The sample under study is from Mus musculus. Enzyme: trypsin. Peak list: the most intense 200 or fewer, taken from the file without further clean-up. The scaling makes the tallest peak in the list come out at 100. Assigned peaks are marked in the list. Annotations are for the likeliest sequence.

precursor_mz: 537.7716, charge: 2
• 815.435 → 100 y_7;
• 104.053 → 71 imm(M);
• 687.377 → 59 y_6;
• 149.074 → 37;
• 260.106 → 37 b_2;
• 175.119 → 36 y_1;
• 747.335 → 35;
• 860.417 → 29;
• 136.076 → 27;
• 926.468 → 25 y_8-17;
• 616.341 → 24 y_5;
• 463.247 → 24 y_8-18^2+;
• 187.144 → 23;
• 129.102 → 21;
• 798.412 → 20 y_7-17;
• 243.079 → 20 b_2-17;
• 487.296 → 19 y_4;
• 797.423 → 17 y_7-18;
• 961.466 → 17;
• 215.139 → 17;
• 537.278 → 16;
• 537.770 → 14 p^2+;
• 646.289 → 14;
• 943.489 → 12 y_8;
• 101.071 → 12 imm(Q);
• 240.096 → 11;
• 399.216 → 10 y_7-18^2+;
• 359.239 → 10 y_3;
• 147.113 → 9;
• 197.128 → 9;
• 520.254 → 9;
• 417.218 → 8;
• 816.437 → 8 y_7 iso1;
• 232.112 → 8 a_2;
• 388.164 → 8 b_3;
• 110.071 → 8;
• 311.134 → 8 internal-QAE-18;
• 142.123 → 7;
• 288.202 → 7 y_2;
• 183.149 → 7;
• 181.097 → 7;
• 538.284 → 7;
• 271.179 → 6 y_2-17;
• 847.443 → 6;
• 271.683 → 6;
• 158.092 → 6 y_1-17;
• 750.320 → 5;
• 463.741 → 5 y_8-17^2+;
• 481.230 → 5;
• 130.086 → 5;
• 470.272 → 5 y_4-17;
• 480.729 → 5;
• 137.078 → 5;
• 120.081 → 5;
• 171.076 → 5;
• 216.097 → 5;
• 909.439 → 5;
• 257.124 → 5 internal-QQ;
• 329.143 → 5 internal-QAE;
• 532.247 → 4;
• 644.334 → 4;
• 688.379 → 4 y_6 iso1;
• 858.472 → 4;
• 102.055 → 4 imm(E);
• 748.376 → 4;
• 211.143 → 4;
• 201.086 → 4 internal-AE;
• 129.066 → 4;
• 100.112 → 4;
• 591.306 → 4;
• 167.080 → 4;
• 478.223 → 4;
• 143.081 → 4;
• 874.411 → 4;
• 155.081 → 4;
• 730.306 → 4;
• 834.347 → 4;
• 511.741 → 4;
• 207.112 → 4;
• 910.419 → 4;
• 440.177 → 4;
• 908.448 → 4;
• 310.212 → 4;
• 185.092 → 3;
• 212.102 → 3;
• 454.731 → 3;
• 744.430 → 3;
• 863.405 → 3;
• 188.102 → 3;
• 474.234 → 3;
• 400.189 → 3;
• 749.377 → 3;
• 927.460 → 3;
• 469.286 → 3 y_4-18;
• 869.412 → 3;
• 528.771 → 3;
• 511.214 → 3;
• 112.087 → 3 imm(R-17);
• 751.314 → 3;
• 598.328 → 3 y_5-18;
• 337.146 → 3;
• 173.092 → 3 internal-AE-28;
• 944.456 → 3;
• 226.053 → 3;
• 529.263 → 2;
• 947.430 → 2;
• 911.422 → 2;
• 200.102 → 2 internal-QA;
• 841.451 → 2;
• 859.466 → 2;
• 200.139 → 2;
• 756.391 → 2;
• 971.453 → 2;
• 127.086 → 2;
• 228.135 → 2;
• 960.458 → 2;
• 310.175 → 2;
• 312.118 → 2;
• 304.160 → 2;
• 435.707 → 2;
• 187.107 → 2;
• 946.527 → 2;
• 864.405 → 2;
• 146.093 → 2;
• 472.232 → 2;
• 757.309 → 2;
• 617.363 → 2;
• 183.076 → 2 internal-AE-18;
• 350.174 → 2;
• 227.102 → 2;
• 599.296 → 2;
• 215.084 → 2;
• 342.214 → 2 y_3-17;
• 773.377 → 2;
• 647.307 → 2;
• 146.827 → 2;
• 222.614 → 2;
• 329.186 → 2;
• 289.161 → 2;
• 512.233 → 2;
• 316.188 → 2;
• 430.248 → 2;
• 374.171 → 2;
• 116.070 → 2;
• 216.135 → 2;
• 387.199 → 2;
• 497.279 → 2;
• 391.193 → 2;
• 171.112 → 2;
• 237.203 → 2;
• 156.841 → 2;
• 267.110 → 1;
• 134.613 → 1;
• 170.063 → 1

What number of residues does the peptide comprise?
It has 9 residues.

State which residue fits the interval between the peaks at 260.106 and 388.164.
The match is glutamine (Q): gap 128.058, residue mass 128.059.

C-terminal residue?
Arginine [R].

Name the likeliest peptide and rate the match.
MQQAEQALR (prob. 0.99)

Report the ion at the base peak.
The signal at m/z 815.435 is annotated y_7: the last 7 residues (QAEQALR), charge 1+.

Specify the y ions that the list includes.
y1, y2, y3, y4, y5, y6, y7 and y8.

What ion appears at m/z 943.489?
The peak at m/z 943.489 belongs to y_8, i.e. the last 8 residues (QQAEQALR), charge 1+.

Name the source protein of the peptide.
Laminin subunit gamma-2 (Lamc2, G5E874), residues 656 to 664.